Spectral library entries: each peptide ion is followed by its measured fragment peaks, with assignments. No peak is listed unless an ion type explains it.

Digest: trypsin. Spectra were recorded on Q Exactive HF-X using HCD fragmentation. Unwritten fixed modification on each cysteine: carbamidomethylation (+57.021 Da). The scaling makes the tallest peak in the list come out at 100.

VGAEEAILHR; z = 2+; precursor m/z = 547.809
102.057=12 immonium E
129.104=43 a2
157.099=83 b2
175.122=68 y1
200.142=9 a3
228.138=53 b3
258.113=20 GAE internal
312.183=50 y2
329.187=14 a4
330.134=15 AEE internal
339.171=11 b4-H2O
357.182=21 b4
360.716=8 y6-H2O^2
387.157=14 GAEE internal
401.176=14 AEEA internal
425.272=84 y3
434.245=18 y7^2
469.763=42 y8^2
489.269=9 y9-H2O^2
498.274=77 y9^2
538.354=64 y4
538.806=9 p-H2O^2
557.264=12 b6
609.393=98 y5
670.355=8 b7
738.436=100 y6
849.469=9 y7-H2O
867.481=57 y7
938.519=32 y8
995.542=66 y9
Match probability: 99%

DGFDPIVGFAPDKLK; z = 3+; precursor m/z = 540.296
120.083=100 immonium F
129.104=7 y1-H2O
130.088=4 y1-NH3
145.063=12 a2
147.115=6 y1
173.058=11 b2
177.105=10 GF-CO internal
183.152=31 PI-CO internal
185.095=3 DP-CO internal
185.167=3 IV-CO internal
205.100=6 GF internal
211.147=25 PI internal
213.090=8 DP internal
213.163=2 IV internal
260.201=3 y2
263.106=8 FD internal
276.138=1 GFA internal
292.134=2 a3
300.693=7 y5^2
302.118=6 b3-H2O
310.217=7 PIV internal
320.128=8 b3
326.176=17 DPI internal
336.213=2 y6^2
341.186=9 PDK internal
360.161=2 FDP internal
367.239=2 PIVG internal
388.298=6 y3
412.224=2 APDK internal
425.245=5 DPIV internal
435.157=6 b4
438.261=3 y8^2
454.273=5 PDKL internal
487.793=6 y9^2
503.327=1 y4
514.310=2 PIVGF internal
532.211=6 b5
544.337=2 y10^2
582.368=2 y5-H2O
585.344=2 PIVGFA internal
592.864=28 y11^2
600.380=27 y5
645.293=5 b6
650.378=8 y12^2
671.419=11 y6
801.383=3 b8
818.490=7 y7
857.499=2 y8-H2O
875.510=41 y8
974.579=31 y9
1087.657=3 y10
Match probability: 99%